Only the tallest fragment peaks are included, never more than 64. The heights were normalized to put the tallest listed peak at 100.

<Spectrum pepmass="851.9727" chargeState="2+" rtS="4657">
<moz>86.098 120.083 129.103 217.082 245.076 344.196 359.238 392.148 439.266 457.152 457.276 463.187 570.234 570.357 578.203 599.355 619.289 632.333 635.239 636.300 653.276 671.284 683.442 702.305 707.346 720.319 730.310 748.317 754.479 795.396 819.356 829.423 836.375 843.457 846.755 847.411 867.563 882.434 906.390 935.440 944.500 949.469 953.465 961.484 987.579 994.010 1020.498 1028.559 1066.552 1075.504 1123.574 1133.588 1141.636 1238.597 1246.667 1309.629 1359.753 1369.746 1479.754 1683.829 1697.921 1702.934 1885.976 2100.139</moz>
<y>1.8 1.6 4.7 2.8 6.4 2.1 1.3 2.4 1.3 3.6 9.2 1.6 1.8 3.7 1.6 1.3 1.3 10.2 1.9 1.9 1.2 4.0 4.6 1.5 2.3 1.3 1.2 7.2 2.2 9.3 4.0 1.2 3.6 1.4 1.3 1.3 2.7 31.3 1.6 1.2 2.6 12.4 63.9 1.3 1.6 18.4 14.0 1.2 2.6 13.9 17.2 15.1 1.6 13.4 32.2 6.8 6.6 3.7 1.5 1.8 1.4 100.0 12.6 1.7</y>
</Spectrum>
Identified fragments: y(5) (636.30); y(6) (707.35); y(7) (836.38); y(8) (949.47); y(9) (1020.50); y(10) (1133.59); y(11) (1246.67); y(12) (1359.75); b(3) (344.20); b(4) (457.28); b(5) (570.36); b(6) (683.44); b(7) (754.48); b(8) (867.56); y(1)-H2O (129.10); y(7)-NH3 (819.36); b(4)-H2O (439.27); parent-NH3^2 (843.46); parent (1702.93); L/I immonium (86.10)
Peptide call: TNKIILALEAEQMTK 99%
Molecular formula: C74H131N19O24S
Calculated mass: 1701.9335 Da
Bonds covered: 8 of 14
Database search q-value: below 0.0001
Protein match: Large ribosomal subunit protein bL19 (rplS, Q3KHJ1)
Residues: 2-16
Measured neutral mass: 1701.931 Da
Residues the ladder does not order: T1-K3, E11-K15

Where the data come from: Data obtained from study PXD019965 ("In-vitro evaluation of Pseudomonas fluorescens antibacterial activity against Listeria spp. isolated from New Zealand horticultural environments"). Origin (species): Pseudomonas fluorescens. Sample conditions: material: cells; medium: BHI broth; time: 24 h growth; extract: whole-cell lysate, tryptic digest. Digestion enzyme: trypsin. Acquisition instrument: TripleTOF 6600.